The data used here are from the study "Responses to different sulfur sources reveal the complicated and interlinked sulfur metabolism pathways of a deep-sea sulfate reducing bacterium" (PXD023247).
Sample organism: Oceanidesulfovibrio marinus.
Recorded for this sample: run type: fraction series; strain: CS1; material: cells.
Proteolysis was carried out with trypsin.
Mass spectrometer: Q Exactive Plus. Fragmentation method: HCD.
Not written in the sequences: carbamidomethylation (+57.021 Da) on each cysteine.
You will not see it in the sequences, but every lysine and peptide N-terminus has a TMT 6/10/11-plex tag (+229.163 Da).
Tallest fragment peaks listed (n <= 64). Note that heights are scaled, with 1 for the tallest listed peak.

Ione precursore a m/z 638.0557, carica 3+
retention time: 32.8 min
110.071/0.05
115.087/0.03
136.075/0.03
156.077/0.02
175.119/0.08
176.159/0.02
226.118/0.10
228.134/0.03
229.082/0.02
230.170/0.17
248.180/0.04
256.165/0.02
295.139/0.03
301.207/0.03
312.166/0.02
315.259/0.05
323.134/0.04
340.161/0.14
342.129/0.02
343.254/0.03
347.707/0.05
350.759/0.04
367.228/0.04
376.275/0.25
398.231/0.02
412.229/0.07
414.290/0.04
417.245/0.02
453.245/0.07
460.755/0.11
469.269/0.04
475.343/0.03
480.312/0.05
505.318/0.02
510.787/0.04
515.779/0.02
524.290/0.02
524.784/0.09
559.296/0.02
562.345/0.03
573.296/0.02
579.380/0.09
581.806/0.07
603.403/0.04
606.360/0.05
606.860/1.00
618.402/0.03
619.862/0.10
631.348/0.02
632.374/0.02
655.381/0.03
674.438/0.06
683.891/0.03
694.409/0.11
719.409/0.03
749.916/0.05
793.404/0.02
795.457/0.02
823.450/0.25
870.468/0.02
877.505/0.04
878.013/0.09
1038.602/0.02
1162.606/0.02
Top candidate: LKPYYDAGAVK
Probability: 0.99
Other contenders: nothing close
Modified residues: only the fixed ones
Elemental formula: C82[13C]12H149N16[15N]3O22
Theoretical neutral mass: 1911.1438 Da
Intensity explained: 22%
Backbone bonds with an ion: 8 of 10
Precursor neutral mass: 1911.145 Da
Cleavage: one end was not made by the enzyme
Residues whose order the peaks leave open: P3-Y5
Annotation:
110.071/0.05 [none]
115.087/0.03 [none]
136.075/0.03 [immonium Y]
156.077/0.02 [none]
175.119/0.08 [none]
176.159/0.02 [none]
226.118/0.10 [none]
228.134/0.03 [none]
229.082/0.02 [none]
230.170/0.17 [whole tag]
248.180/0.04 [none]
256.165/0.02 [none]
295.139/0.03 [none]
301.207/0.03 [none]
312.166/0.02 [none]
315.259/0.05 [a1]
323.134/0.04 [none]
340.161/0.14 [none]
342.129/0.02 [none]
343.254/0.03 [b1]
347.707/0.05 [none]
350.759/0.04 [b2 2+]
367.228/0.04 [none]
376.275/0.25 [y1]
398.231/0.02 [none]
412.229/0.07 [none]
414.290/0.04 [none]
417.245/0.02 [none]
453.245/0.07 [none]
460.755/0.11 [none]
469.269/0.04 [none]
475.343/0.03 [y2]
480.312/0.05 [none]
505.318/0.02 [none]
510.787/0.04 [none]
515.779/0.02 [none]
524.290/0.02 [none]
524.784/0.09 [none]
559.296/0.02 [none]
562.345/0.03 [b5 2+]
573.296/0.02 [none]
579.380/0.09 [none]
581.806/0.07 [none]
603.403/0.04 [y4]
606.360/0.05 [none]
606.860/1.00 [none]
618.402/0.03 [none]
619.862/0.10 [b6 2+]
631.348/0.02 [none]
632.374/0.02 [precursor-NH3 3+]
655.381/0.03 [b7 2+]
674.438/0.06 [y5]
683.891/0.03 [b8 2+]
694.409/0.11 [none]
719.409/0.03 [b9 2+]
749.916/0.05 [none]
793.404/0.02 [none]
795.457/0.02 [none]
823.450/0.25 [none]
870.468/0.02 [none]
877.505/0.04 [none]
878.013/0.09 [none]
1038.602/0.02 [none]
1162.606/0.02 [none]